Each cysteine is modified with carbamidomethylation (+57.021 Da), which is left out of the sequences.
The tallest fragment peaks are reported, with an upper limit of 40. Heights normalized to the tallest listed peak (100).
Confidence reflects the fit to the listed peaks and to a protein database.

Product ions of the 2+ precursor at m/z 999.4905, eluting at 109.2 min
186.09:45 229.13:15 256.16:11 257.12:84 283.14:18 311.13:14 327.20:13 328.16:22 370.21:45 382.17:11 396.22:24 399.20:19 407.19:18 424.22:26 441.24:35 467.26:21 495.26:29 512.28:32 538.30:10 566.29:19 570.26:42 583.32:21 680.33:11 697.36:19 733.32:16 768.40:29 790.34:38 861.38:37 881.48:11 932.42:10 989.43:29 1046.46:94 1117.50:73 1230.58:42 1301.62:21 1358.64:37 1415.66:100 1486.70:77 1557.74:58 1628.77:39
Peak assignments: 407.19 is y3 | 570.26 is y4 | 733.32 is y5 | 790.34 is y6 | 861.38 is y7 | 932.42 is y8 | 989.43 is y9 | 1046.46 is y10 | 1117.50 is y11 | 1230.58 is y12 | 1301.62 is y13 | 1358.64 is y14 | 1415.66 is y15 | 1486.70 is y16 | 1557.74 is y17 | 1628.77 is y18 | 186.09 is b2 | 257.12 is b3 | 370.21 is b4 | 441.24 is b5 | 512.28 is b6 | 583.32 is b7 | 697.36 is b9 | 768.40 is b10 | 881.48 is b11 | 424.22 is b5-NH3 | 495.26 is b6-NH3 | 566.29 is b7-NH3 | 680.33 is b9-NH3 | 229.13 is a3 | 256.16 is internal AAL | 327.20 is internal AALA
Ranked matches:
* NAALAAAGGALAGGAAGYYMEK [99%]
Chemical formula: C87H136N24O28S; Monoisotopic mass: 1996.9677 Da; Share of listed intensity explained: 89%; Backbone bonds with an ion: 18 of 21; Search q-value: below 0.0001; Taxon: Pseudomonas aeruginosa; Precursor neutral mass: 1996.966 Da

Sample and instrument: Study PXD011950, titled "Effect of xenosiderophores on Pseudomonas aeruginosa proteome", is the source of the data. Sample source (organism): Pseudomonas aeruginosa PAO1. Sample conditions: strain: PAO1; material: cell lysate; medium: iron-starvation medium. Digested with trypsin. MS instrument: Q Exactive.